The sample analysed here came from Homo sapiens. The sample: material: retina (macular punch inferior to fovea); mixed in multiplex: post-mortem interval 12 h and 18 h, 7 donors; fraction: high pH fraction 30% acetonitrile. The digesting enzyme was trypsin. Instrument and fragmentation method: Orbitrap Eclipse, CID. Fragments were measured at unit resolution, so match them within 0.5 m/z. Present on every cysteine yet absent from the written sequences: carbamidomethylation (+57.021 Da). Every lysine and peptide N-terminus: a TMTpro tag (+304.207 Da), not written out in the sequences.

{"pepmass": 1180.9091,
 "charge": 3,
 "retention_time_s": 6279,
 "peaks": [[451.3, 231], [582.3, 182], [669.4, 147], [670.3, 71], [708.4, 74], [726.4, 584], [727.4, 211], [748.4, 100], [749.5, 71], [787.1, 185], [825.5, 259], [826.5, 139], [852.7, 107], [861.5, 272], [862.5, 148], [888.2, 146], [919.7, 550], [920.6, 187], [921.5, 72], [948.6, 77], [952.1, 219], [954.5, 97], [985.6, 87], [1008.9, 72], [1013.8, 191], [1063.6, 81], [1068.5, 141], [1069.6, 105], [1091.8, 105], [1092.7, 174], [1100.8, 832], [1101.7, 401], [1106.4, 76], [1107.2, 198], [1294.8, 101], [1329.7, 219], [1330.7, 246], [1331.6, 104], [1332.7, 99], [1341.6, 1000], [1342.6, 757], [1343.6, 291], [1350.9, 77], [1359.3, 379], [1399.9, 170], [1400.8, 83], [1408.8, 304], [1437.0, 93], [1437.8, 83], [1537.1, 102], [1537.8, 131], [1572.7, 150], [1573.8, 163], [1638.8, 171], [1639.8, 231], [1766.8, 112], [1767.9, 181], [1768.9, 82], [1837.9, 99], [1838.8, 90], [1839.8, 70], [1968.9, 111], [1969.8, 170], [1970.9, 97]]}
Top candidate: QWEISDDYPSLQAMGWFNNEVGSMK
ID confidence: very strong, 99%
Alternatives: none
Modified residues: only the fixed ones | Theoretical neutral mass: 3539.6987 Da | Bonds covered: 19 of 24 | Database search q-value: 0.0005 | Observed mass: 3539.705 Da
Peak assignments:
* 451.3 = y1
* 582.3 = y2
* 669.4 = y3
* 726.4 = y4
* 825.5 = y5
* 954.5 = y6
* 1068.5 = y7
* 1329.7 = y9
* 1572.7 = y11
* 787.1 = y11²⁺
* 852.7 = y12²⁺
* 888.2 = y13²⁺
* 952.1 = y14²⁺
* 1008.9 = y15²⁺
* 1100.8 = y17²⁺
* 748.4 = b3
* 861.5 = b4
* 948.6 = b5
* 1063.6 = b6
* 1341.6 = b8
* 1638.8 = b11
* 1766.8 = b12
* 1837.9 = b13
* 919.7 = b13²⁺
* 1968.9 = b14
* 1013.8 = b15²⁺
* 1106.4 = b16²⁺
* 1437.0 = b22²⁺
* 708.4 = y4-H2O
* 670.3 = y3 iso1
* 727.4 = y4 iso1
* 826.5 = y5 iso1
* 862.5 = b4 iso1
* 1069.6 = y7 iso1
* 1342.6 = b8 iso1
* 1573.8 = y11 iso1
* 1838.8 = b13 iso1